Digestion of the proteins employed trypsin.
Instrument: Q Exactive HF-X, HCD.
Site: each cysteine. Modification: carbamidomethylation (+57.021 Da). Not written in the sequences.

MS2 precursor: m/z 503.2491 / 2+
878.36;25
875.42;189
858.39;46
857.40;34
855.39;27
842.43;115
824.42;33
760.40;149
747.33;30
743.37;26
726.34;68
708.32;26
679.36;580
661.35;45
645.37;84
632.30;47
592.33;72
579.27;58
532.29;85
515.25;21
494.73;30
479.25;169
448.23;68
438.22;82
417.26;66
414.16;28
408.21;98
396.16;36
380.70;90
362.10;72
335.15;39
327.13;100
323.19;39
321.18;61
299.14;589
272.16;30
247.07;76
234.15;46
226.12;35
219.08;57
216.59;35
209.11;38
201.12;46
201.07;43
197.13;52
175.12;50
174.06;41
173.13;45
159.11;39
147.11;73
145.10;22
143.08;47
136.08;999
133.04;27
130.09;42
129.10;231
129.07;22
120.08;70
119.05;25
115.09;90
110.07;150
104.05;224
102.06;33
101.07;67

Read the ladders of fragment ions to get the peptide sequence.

The precursor, m/z 503.2491 with charge state 2+, has neutral mass 1004.484 Da.

We read the y series from the C-terminus, starting from water plus a proton (19.018):
y1 147.11: +128.09 = K
y2 234.15: +87.04 = S
y3 321.18: +87.03 = S
y4 408.21: +87.03 = S
y5 479.25: +71.04 = A
y6 592.33: +113.08 = L/I
y7 679.36: +87.03 = S
y8 842.43: +163.07 = Y
Subtracting the last y ion from MH+: 163.06 = Y

b ions: N-terminus first, starting mass one proton (1.007):
b2 327.13: +326.12 = perhaps Y + Y
b3 414.16: +87.03 = S

The peptide matched here is YYSIASSSK; its mass is calculated as 1004.481 Da. These steps cannot tell L from I.

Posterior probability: 0.99
Peak annotations:
ion	m/z
y(1)-18	129.10
y(1)-17	130.09
Imm-Y	136.08
y(1)	147.11
SI-28 internal	173.13
SI internal	201.12
y(2)	234.15
SIA internal	272.16
a(2)	299.14
y(3)	321.18
b(2)	327.13
b(3)-18	396.16
y(4)	408.21
b(3)	414.16
y(5)	479.25
precursor-17^2	494.73
y(6)	592.33
y(7)-18	661.35
y(7)	679.36
y(8)-18	824.42
y(8)	842.43
Apparently also in the isolation window: AAAHHYGAQCDKTNKEFMLCR [z=5] - b(2) 143.08, y(1) 175.12, y(2) 335.15, y(3) 448.23, y(4) 579.27, y(5) 726.34, y(6) 855.39